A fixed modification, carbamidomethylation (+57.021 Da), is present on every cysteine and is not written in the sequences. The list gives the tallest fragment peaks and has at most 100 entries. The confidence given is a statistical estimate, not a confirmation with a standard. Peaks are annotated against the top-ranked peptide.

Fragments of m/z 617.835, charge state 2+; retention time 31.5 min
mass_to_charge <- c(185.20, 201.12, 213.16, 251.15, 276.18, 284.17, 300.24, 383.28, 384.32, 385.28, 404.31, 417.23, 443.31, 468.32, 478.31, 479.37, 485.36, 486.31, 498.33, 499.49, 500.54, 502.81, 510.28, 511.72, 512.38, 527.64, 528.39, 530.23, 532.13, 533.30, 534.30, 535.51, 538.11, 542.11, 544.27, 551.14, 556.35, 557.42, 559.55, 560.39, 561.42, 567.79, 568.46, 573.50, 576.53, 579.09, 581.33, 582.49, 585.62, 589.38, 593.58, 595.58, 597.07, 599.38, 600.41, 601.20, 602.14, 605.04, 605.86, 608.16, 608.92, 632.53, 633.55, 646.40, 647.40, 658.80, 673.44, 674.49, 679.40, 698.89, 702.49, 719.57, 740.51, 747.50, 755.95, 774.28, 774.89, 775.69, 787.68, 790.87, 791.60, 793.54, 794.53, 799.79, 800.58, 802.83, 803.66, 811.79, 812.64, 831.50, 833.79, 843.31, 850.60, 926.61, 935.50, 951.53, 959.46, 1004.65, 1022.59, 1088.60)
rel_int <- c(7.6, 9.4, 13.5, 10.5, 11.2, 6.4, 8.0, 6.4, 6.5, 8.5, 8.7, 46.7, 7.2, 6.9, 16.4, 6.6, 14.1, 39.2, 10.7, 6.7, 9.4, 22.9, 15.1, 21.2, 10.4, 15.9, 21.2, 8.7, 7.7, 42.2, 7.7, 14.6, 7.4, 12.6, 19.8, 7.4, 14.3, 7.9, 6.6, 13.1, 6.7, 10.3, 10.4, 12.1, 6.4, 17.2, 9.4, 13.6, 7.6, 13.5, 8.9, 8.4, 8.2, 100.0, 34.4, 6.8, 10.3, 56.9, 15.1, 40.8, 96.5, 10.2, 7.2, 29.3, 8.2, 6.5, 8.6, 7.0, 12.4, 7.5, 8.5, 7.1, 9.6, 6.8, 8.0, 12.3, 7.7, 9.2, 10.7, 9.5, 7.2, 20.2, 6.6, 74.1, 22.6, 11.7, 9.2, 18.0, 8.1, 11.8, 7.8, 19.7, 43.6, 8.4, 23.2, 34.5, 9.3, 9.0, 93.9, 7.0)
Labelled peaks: y2 +EK 276.18, y3 +Q 404.31, y4 +E 533.30, y5 +I 646.40, y6 +F 793.54, y7 +G 850.60, y8 +T 951.53, y9 +A 1022.59, y10 2+ +I 568.46, b2 +VI 213.16, b3 +A 284.17, b4 +T 385.28, b6 +GF 589.38, b7 +I 702.49, b8 +E 831.50, b10 +QE 1088.60, a2 185.20, parent-H2O 2+ 608.92, y4 M+1 534.30, y5 M+1 647.40, y6 M+1 794.53
Match: VIATGFIEQEK (almost certain)
Elemental formula: C56H91N13O18
Calculated mass: 1233.6605 Da
Intensity explained: 29%
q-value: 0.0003
Observed mass: 1233.655 Da
Specificity: one end was not made by the enzyme
Residues whose order the peaks leave open: none

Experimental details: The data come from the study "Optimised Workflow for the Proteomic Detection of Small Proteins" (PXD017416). The sample comes from Bacillus subtilis subsp. subtilis str. 168. Experimental condition: strain: 168 trp+; material: cells (intracellular proteins); extract: Arg-C digest; method: LTQ Orbitrap Elite, CID. Fragmentation technique: CID. The fragment scans are low resolution (about ±0.5 m/z).